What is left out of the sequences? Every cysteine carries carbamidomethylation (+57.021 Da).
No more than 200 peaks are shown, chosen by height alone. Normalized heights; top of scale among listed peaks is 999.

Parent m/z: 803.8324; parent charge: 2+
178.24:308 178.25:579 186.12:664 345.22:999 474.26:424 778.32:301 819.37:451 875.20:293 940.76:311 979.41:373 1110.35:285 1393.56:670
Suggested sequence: NVGNDQCNCAEPTK
Probability correct: 90%
Elemental formula: C61H99N21O26S2; Calculated mass: 1605.6512 Da; Explained intensity: 63%; Cleavages seen: 5 of 13; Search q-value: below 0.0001; Source protein: Cuticle collagen 49 (col-49, O44989); Location: 80-93; Taxon: Caenorhabditis elegans; Neutral mass: 1605.650 Da
Peak identities: 186.12 = a2+, 345.22 = y3+, 474.26 = y4+, 819.37 = y7+, 979.41 = y8+, 1393.56 = y12+

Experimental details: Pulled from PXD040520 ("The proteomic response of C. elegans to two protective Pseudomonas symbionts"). Organism(s): Caenorhabditis elegans. Recorded for this sample: material: whole body; genotype: wild type; treatment: Pseudomonas lurida MYb11; time: 12 h post L4 (young adult); medium: peptone-free medium plates. Peptides were generated by digestion with trypsin. Which instrument and fragmentation? Orbitrap Fusion Lumos and HCD.